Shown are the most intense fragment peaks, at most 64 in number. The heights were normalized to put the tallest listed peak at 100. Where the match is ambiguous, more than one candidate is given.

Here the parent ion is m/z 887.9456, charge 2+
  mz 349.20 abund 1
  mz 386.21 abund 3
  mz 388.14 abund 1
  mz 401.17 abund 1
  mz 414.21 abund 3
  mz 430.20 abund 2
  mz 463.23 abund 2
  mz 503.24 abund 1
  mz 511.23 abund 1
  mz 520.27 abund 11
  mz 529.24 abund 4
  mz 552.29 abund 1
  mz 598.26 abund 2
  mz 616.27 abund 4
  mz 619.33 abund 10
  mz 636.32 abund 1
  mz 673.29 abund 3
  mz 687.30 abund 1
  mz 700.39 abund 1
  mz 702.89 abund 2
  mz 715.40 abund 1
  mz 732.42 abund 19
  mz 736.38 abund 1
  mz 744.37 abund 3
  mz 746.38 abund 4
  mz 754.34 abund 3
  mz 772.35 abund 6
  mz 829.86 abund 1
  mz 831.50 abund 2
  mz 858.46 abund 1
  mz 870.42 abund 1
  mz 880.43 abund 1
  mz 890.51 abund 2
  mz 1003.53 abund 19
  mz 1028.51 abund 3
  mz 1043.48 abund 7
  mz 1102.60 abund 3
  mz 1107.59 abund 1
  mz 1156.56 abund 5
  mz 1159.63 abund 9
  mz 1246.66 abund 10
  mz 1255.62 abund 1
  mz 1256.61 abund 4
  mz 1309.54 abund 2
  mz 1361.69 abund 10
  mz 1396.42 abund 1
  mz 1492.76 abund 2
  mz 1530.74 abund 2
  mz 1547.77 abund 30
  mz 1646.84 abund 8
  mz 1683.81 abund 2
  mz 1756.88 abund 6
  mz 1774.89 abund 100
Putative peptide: GAVWDSGVDGVIVGNTTK (confidence 0.99)
PTMs: none | Elemental formula: C77H123N21O27 | Precursor error: -7.4 ppm | Share of listed intensity explained: 85% | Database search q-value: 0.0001 | Measured neutral mass: 1773.877 Da | Order not shown by the fragments: G1-A2, D9-G10, G14-N15, T16-K18
Labelled peaks: y3 349.20 | y5 520.27 | y6 619.33 | y7 732.42 | y8 831.50 | y10 1003.53 | y11 1102.60 | y12 1159.63 | y13 1246.66 | y14 1361.69 | y15 1547.77 | y16 1646.84 | b4 414.21 | b5 529.24 | b6 616.27 | b7 673.29 | b8 772.35 | b11 1043.48 | b12 1156.56 | b13 1255.62 | y5-NH3 503.24 | y7-NH3 715.40 | y15-NH3 1530.74 | b5-H2O 511.23 | b6-H2O 598.26 | b8-H2O 754.34 | a8 744.37 | precursor 1774.89

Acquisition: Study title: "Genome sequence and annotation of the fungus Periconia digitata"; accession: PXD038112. The analysed material came from Periconia digitata. Recorded for this sample: strain: Y3 (CNCM I-4278); material: mycelium. enzyme=trypsin. Analysis was carried out on timsTOF Pro.